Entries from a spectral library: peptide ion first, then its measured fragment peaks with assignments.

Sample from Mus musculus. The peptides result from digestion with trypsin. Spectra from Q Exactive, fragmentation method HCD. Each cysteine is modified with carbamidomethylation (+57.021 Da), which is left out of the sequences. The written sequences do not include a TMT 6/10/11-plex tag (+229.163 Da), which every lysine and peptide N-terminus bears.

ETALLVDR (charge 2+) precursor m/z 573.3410
1. 112.087 → 973 <R-NH3 immonium>
2. 115.087 → 436
3. 116.071 → 1169
4. 157.108 → 385 <y1-H2O>
5. 158.056 → 526
6. 158.093 → 1428 <y1-NH3>
7. 158.118 → 158
8. 173.092 → 183 <int. TA>
9. 173.150 → 487
10. 175.119 → 10000 <y1>
11. 175.127 → 181
12. 175.156 → 172
13. 176.116 → 175
14. 176.160 → 540
15. 185.166 → 186
16. 186.153 → 654
17. 188.160 → 555
18. 215.103 → 376 <int. VD>
19. 229.166 → 353
20. 230.170 → 7153 <tag ion>
21. 255.109 → 170
22. 273.119 → 991 <y2-NH3>
23. 286.176 → 414 <int. TAL>
24. 290.146 → 491 <y2>
25. 298.213 → 161 <int. ALL>
26. 301.244 → 1172
27. 329.238 → 1927
28. 331.218 → 1092 <a1>
29. 359.213 → 1355 <b1>
30. 372.188 → 387 <y3-NH3>
31. 375.235 → 154
32. 376.276 → 2113
33. 389.215 → 210 <y3>
34. 428.307 → 1166
35. 432.266 → 603 <a2>
36. 460.261 → 1296 <b2>
37. 487.272 → 223
38. 489.360 → 185
39. 491.303 → 1549
40. 502.298 → 233 <y4>
41. 503.303 → 393 <a3>
42. 513.286 → 402 <b3-H2O>
43. 531.298 → 3416 <b3>
44. 541.390 → 370
45. 606.330 → 420
46. 615.384 → 163 <y5>
47. 616.387 → 657 <a4>
48. 644.381 → 4709 <b4>
49. 656.419 → 814
50. 686.421 → 486 <y6>
51. 719.415 → 495
52. 757.465 → 2539 <b5>
53. 771.446 → 544
54. 787.472 → 724 <y7>
55. 789.456 → 364
56. 818.482 → 740
57. 856.533 → 215 <b6>
58. 916.515 → 165
59. 970.527 → 219
60. 971.567 → 822 <b7>
61. 987.547 → 908
62. 988.544 → 1736
63. 990.555 → 1490
64. 992.586 → 488
Confidence: very high, 99%

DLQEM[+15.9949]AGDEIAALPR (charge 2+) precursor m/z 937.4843
1. 100.610 → 346
2. 110.072 → 543
3. 112.087 → 275 <R-NH3 immonium>
4. 115.087 → 822
5. 116.071 → 268
6. 136.076 → 524
7. 140.082 → 746
8. 158.093 → 813 <y1-NH3>
9. 175.119 → 2756 <y1>
10. 176.160 → 310
11. 188.160 → 800
12. 212.140 → 503
13. 230.170 → 5498 <tag ion>
14. 244.092 → 569 <int. AGD>
15. 245.077 → 579 <int. DE>
16. 248.181 → 728
17. 255.145 → 3303 <y2-NH3>
18. 272.172 → 2874 <y2>
19. 273.213 → 2383
20. 344.195 → 568
21. 345.197 → 10000 <b1>
22. 368.230 → 595 <y3-NH3>
23. 376.275 → 746
24. 385.256 → 760 <y3>
25. 430.287 → 1938 <a2>
26. 435.234 → 326
27. 456.293 → 623 <y4>
28. 458.281 → 4209 <b2>
29. 475.309 → 968
30. 527.331 → 1056 <y5>
31. 558.344 → 987 <a3>
32. 586.340 → 4763 <b3>
33. 627.310 → 511
34. 640.415 → 2781 <y6>
35. 671.393 → 459
36. 687.388 → 1696 <a4>
37. 715.382 → 3538 <b4>
38. 769.457 → 4580 <y7>
39. 781.405 → 652
40. 798.419 → 1373 <b5-CH4SO>
41. 862.460 → 828
42. 869.458 → 732 <b6-CH4SO>
43. 896.474 → 294
44. 896.977 → 912
45. 897.473 → 1193
46. 905.481 → 9771 <parent-CH4SO²⁺>
47. 926.480 → 528 <b7-CH4SO>
48. 929.970 → 506
49. 941.504 → 1317 <y9>
50. 1010.527 → 281
51. 1012.544 → 1653 <y10>
52. 1041.506 → 2394 <b8-CH4SO>
53. 1095.579 → 1946 <y11-CH4SO>
54. 1170.547 → 1364 <b9-CH4SO>
55. 1224.619 → 629 <y12-CH4SO>
56. 1335.657 → 657
57. 1352.669 → 290
58. 1353.681 → 470
59. 1354.677 → 702 <b11-CH4SO>
60. 1425.704 → 327 <b12-CH4SO>
61. 1426.707 → 775
62. 1465.765 → 1328 <y14-CH4SO>
63. 1652.834 → 696
64. 1653.819 → 943
Confidence: very high, 99%

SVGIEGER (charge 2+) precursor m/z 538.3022
1. 102.055 → 909 <E immonium>
2. 110.072 → 1243
3. 112.087 → 766 <R-NH3 immonium>
4. 112.112 → 646
5. 114.092 → 1412
6. 116.071 → 818
7. 136.076 → 640
8. 142.086 → 1908
9. 144.102 → 1066
10. 158.092 → 1041 <y1-NH3>
11. 158.117 → 10000
12. 160.097 → 562
13. 170.117 → 1199
14. 172.133 → 837
15. 175.087 → 1404
16. 175.119 → 4309 <y1>
17. 176.160 → 457
18. 184.133 → 1552
19. 184.170 → 620
20. 186.076 → 2581
21. 188.128 → 4385
22. 188.159 → 679
23. 200.128 → 1173
24. 202.107 → 1036
25. 202.143 → 941
26. 206.139 → 337
27. 228.159 → 775
28. 230.170 → 5391 <tag ion>
29. 244.154 → 1045
30. 274.165 → 563
31. 284.683 → 1110
32. 285.181 → 658
33. 289.207 → 333 <a1>
34. 299.062 → 819
35. 301.058 → 1128
36. 301.176 → 488
37. 302.196 → 646
38. 317.202 → 867 <b1>
39. 329.170 → 686
40. 329.206 → 632
41. 347.217 → 566
42. 361.182 → 1439 <y3>
43. 373.197 → 626
44. 375.249 → 1986
45. 376.275 → 1481
46. 377.191 → 673
47. 381.122 → 668
48. 388.275 → 623 <a2>
49. 400.887 → 1140
50. 416.270 → 560 <b2>
51. 418.896 → 831
52. 473.291 → 1548 <b3>
53. 487.305 → 551
54. 494.316 → 614
55. 508.285 → 934
56. 512.218 → 601
57. 521.281 → 721
58. 558.381 → 506 <a4>
59. 586.375 → 1083 <b4>
60. 640.320 → 438
61. 715.418 → 570 <b5>
62. 901.485 → 631 <b7>
63. 918.465 → 1143
64. 921.474 → 519
Confidence: very high, 98%

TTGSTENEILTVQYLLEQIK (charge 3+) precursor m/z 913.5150
1. 101.071 → 470 <Q immonium>
2. 102.055 → 510 <E immonium>
3. 120.081 → 456
4. 136.076 → 642 <Y immonium>
5. 173.128 → 807 <int. TV-CO>
6. 175.119 → 176
7. 188.110 → 158
8. 197.129 → 648 <int. LT-H2O>
9. 199.181 → 303
10. 201.123 → 533 <int. TV>
11. 215.140 → 548 <int. LT>
12. 226.083 → 1074 <int. EN-H2O>
13. 228.135 → 567 <int. VQ>
14. 230.171 → 2357 <tag ion>
15. 243.134 → 465 <int. EI>
16. 244.093 → 1171 <int. EN>
17. 247.108 → 401
18. 248.181 → 433
19. 249.160 → 322 <int. YL-CO>
20. 277.155 → 420 <int. YL>
21. 292.129 → 608 <int. QY>
22. 296.197 → 316
23. 310.213 → 635
24. 329.183 → 181 <int. TVQ>
25. 330.183 → 315
26. 331.218 → 179 <b1>
27. 331.254 → 358
28. 359.249 → 370 <y1-NH3>
29. 375.273 → 324
30. 376.276 → 10000 <y1>
31. 385.698 → 178
32. 387.202 → 304
33. 394.703 → 395
34. 405.213 → 535 <int. QYL>
35. 432.266 → 417 <b2>
36. 443.220 → 166
37. 460.732 → 291
38. 489.287 → 477 <b3>
39. 489.360 → 4883 <y2>
40. 516.245 → 332
41. 516.739 → 496
42. 525.251 → 3606
43. 558.307 → 162 <b4-H2O>
44. 564.274 → 336
45. 576.319 → 495 <b4>
46. 581.794 → 583
47. 582.295 → 645
48. 599.408 → 352 <y3-H2O>
49. 600.390 → 529 <y3-NH3>
50. 617.419 → 1527 <y3>
51. 659.356 → 319 <b5-H2O>
52. 677.369 → 912 <b5>
53. 680.355 → 505
54. 689.358 → 335
55. 728.450 → 367 <y4-H2O>
56. 746.458 → 1447 <y4>
57. 806.410 → 1725 <b6>
58. 859.545 → 934 <y5>
59. 884.957 → 171
60. 920.453 → 622 <b7>
61. 972.628 → 478 <y6>
62. 1049.496 → 3472 <b8>
63. 1162.579 → 754 <b9>
64. 1276.667 → 159
Confidence: very high, 99%

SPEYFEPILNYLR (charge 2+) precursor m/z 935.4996
1. 110.072 → 328
2. 116.071 → 323
3. 120.081 → 1736 <F immonium>
4. 125.185 → 223
5. 136.076 → 1399 <Y immonium>
6. 141.318 → 232
7. 158.093 → 421 <y1-NH3>
8. 164.016 → 259
9. 173.150 → 374
10. 175.119 → 1991 <y1>
11. 175.156 → 346
12. 176.160 → 1249
13. 183.149 → 1166 <int. PI-CO>
14. 186.153 → 903
15. 188.159 → 383
16. 199.108 → 977 <int. PE-CO>
17. 199.144 → 229
18. 211.144 → 1021 <int. PI>
19. 212.934 → 234
20. 227.102 → 1550 <int. PE>
21. 228.134 → 482 <int. LN>
22. 230.158 → 327
23. 230.170 → 10000 <tag ion>
24. 249.159 → 425
25. 271.176 → 443 <y2-NH3>
26. 277.117 → 325 <int. FE>
27. 278.113 → 284 <int. NY>
28. 279.652 → 233
29. 283.145 → 286
30. 283.724 → 223
31. 287.191 → 331
32. 288.204 → 375 <y2>
33. 289.207 → 3955 <a1>
34. 294.182 → 275
35. 316.198 → 225
36. 317.202 → 4292 <b1>
37. 319.180 → 230
38. 376.274 → 429
39. 390.165 → 999 <int. PEY>
40. 415.218 → 233
41. 438.272 → 363 <int. PILN>
42. 515.304 → 731 <a3>
43. 543.297 → 1696 <b3>
44. 560.114 → 230
45. 611.824 → 231
46. 634.375 → 233
47. 674.343 → 253
48. 678.371 → 239
49. 706.358 → 1270 <b4>
50. 743.261 → 419
51. 825.431 → 426 <a5>
52. 853.434 → 1409 <b5>
53. 888.530 → 3208 <y7>
54. 954.474 → 285 <a6>
55. 982.467 → 2169 <b6>
56. 1012.776 → 280
57. 1017.563 → 414 <y8>
58. 1062.341 → 240
59. 1164.638 → 867 <y9>
60. 1327.699 → 456 <y10>
61. 1479.815 → 321
62. 1553.791 → 1371 <y12>
63. 1696.022 → 323
64. 1714.856 → 277
Confidence: very high, 99%